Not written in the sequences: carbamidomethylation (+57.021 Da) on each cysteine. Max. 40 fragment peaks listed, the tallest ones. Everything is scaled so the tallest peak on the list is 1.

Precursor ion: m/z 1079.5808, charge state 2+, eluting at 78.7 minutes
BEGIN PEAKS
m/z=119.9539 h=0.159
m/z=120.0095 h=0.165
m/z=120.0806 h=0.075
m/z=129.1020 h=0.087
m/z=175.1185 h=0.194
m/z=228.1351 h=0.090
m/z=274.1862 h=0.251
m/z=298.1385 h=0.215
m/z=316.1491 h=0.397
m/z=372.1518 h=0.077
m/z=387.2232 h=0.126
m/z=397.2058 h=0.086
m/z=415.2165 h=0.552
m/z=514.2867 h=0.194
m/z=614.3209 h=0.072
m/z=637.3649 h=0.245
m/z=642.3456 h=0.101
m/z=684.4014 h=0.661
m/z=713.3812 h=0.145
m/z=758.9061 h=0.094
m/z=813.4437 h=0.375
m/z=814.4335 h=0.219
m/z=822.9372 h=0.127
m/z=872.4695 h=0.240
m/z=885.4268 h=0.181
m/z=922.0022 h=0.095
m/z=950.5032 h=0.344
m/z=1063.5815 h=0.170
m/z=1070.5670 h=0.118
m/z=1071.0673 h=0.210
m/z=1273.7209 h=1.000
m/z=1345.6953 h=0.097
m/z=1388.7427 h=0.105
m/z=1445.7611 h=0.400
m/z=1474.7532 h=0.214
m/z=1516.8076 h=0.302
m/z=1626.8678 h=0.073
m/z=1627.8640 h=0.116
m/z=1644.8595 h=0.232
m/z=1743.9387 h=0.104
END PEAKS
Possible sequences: {"VSEVVQAGDPILHEPALEVR": "confident"}
Modifications: none; Molecular formula: C95H156N26O31; Monoisotopic mass: 2157.1430 Da; Mass error: +1.9 ppm; Cleavages seen: 13 of 19
Peak annotations: 175.1185: y1, 228.1351: internal VQ, 274.1862: y2, 298.1385: b3-H2O, 316.1491: b3, 372.1518: internal QAGD, 387.2232: a4, 397.2058: b4-H2O, 415.2165: b4, 514.2867: b5, 637.3649: y11^2, 642.3456: b6, 684.4014: y6, 713.3812: b7, 758.9061: y14^2, 813.4437: y7, 822.9372: y15^2, 872.4695: y16^2, 885.4268: b9, 922.0022: y17^2, 950.5032: y8, 1063.5815: y9, 1070.5670: prec-H2O^2, 1071.0673: prec-NH3^2, 1273.7209: y11, 1345.6953: b13, 1388.7427: y12, 1445.7611: y13, 1474.7532: b14, 1516.8076: y14, 1626.8678: y15-H2O, 1627.8640: y15-H2O+i, 1644.8595: y15, 1743.9387: y16

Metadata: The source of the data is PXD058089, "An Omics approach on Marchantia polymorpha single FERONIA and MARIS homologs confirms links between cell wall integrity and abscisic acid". Taxon: Marchantia polymorpha. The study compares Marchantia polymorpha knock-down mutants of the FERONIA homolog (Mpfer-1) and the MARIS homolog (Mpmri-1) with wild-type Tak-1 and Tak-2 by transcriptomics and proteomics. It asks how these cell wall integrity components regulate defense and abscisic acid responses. Conditions of this sample: run type: fraction series; material: thallus with rhizoids; pooled conditions: Tak-1, Tak-2, Mpfer-1, Mpmri-1; extract: strong cation exchange fractionation; fraction: SCX fraction 7. Proteins were proteolysed with trypsin. Precursors were fragmented using HCD; instrument: Q Exactive Plus.